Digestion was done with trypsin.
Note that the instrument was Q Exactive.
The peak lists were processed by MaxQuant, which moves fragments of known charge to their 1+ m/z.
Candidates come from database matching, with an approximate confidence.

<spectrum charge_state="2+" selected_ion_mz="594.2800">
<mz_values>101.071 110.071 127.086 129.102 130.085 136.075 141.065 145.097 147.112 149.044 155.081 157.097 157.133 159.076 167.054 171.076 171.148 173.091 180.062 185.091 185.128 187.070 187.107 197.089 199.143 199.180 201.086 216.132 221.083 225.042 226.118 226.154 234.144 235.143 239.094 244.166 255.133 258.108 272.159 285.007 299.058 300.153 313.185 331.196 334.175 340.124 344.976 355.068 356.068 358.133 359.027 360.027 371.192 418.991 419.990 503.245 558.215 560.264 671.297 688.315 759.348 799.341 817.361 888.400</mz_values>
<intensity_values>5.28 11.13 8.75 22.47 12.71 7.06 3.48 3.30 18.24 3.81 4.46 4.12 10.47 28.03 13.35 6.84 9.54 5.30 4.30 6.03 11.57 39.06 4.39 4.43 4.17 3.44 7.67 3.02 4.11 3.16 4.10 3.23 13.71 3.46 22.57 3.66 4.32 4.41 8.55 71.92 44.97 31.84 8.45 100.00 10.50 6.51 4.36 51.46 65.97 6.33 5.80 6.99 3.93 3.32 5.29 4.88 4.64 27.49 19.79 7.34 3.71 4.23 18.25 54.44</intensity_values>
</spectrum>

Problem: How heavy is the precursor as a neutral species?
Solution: 1186.545 Da = 2 × (m/z − 1.00728).

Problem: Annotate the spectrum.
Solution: 147.112 -> y1 +K, 234.144 -> y2 +S, 331.196 -> y3 +P, 503.245 -> y5 +GD, 560.264 -> y6 +G, 817.361 -> y8 +EQ, 888.400 -> y9 +A, 187.070 -> b2 +DA, 300.153 -> b3 +I, 371.192 -> b4 +A, 129.102 -> y1-H2O, 130.085 -> y1-NH3, 216.132 -> y2-H2O, 313.185 -> y3-H2O, 671.297 -> y7-NH3, 159.076 -> a2, 272.159 -> a3, 157.097 -> PS-CO internal, 157.133 -> AI-CO internal, 173.091 -> AE-CO internal, 185.091 -> PS internal, 185.128 -> AI internal, 201.086 -> AE internal, 258.108 -> EQ internal, 358.133 -> QGGD internal, 101.071 -> imm(Q)

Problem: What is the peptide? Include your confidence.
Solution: {"DAIAEQGGDPSK": "99%"}

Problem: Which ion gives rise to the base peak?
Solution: At m/z 331.196: y3, corresponding to the last 3 residues (PSK), charge 1+.

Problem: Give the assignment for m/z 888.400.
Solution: m/z 888.400, ion y9, the last 9 residues (AEQGGDPSK), charge 1+.